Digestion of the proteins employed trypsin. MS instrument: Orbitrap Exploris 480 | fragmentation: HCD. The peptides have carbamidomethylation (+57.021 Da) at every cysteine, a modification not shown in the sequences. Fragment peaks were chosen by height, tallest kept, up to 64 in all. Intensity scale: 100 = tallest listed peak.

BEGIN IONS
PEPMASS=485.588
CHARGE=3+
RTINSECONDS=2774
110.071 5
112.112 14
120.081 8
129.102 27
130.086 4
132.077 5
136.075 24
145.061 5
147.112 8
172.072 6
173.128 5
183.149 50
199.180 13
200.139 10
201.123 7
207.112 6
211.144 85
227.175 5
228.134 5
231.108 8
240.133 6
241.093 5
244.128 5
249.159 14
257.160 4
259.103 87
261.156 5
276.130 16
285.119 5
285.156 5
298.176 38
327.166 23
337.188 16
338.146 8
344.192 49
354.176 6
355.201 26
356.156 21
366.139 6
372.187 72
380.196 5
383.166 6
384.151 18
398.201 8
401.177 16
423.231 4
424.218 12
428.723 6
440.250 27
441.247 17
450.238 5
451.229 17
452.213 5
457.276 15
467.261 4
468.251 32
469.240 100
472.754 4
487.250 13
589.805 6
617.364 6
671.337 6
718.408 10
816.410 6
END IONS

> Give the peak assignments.
y1-H2O = 129.102 | y1-NH3 = 130.086 | immonium Y = 136.075 | y1 = 147.112 | y4++ = 244.128 | a2 = 249.159 | y2 = 261.156 | int(SLP) = 298.176 | y3-H2O = 372.187 | y4-H2O = 469.240 | y8++ = 472.754 | y4 = 487.250 | y10++ = 589.805 | y11++ = 671.337 | y7 = 816.410

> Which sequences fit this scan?
LYAYKESLPENK [very high, 99%]

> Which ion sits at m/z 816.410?
At m/z 816.410: y7, corresponding to the last 7 residues (ESLPENK), charge 1+.

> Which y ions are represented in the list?
y1, y2, y4, y7, y8, y10 and y11.